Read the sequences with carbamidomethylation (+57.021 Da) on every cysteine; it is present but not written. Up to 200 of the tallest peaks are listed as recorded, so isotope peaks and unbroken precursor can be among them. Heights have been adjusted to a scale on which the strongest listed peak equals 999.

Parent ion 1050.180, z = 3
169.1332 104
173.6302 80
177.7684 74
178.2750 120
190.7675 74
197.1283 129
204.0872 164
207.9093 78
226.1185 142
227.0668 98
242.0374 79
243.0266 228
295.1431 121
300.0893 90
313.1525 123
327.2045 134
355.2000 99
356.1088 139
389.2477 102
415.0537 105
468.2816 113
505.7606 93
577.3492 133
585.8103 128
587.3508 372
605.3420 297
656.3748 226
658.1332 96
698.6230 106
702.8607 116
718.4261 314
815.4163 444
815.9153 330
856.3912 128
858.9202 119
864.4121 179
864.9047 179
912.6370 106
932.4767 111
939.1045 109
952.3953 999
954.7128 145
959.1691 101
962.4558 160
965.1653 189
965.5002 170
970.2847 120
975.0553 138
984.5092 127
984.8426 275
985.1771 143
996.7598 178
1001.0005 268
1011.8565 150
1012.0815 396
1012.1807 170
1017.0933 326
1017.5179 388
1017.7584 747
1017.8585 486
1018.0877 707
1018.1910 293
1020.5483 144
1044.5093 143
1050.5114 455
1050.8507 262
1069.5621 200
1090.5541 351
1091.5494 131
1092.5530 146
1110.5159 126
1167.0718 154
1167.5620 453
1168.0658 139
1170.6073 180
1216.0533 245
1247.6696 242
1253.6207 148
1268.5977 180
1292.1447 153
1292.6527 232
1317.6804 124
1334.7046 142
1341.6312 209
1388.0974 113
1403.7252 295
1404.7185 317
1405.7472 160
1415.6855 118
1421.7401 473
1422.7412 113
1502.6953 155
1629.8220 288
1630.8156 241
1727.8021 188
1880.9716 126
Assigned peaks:
169.13  int(PV-CO)
197.13  int(PV)
226.12  int(PQ)
295.14  int(SPQ-H2O)
313.15  int(SPQ)
327.20  a4
355.20  b4
389.25  y3
468.28  b5
577.35  a6
585.81  y11-H3PO4++
587.35  y5
605.34  b6
656.37  y6-H3PO4
702.86  b14-NH3++
718.43  b7
815.42  b16-NH3++
815.92  b16-NH3++ isotope
858.92  b17-NH3++
864.41  y15++
864.90  y15++ isotope
932.48  b18-NH3++
1017.52  parent-H3PO4+++
1017.86  parent-H3PO4+++ isotope
1018.19  parent-H3PO4+++ 2nd isotope
1020.55  b10
1044.51  parent-NH3+++
1069.56  y10-H3PO4
1110.52  y9
1167.07  y22-H3PO4++
1167.56  y10
1170.61  y11-H3PO4
1216.05  y22++
1247.67  b12
1268.60  y11
1292.14  y24-H3PO4++
1292.65  y24-H3PO4++ isotope
1317.68  b13-NH3
1334.70  b13
1403.73  b14-H2O
1404.72  b14-NH3
1415.69  y12
1421.74  b14
1422.74  b14 isotope
1502.70  y13
1629.82  b16-NH3
1630.82  b16-NH3 isotope
1727.80  y15
1880.97  b18
Match: ASPVLHISTNLNSSPQSFTGDQIS(+79.97)PTNKK, almost certain
PTMs: phosphorylation on S24
Molecular formula: C132H215N38O49P
Matched intensity: 52%
Bond coverage: 15 of 28

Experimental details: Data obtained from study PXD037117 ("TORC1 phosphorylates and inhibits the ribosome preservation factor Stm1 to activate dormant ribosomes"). The study covers Saccharomyces cerevisiae and Homo sapiens. Recorded for this sample: extract: phosphopeptides (Fe(III)-IMAC enrichment). The data come from Orbitrap Fusion Lumos.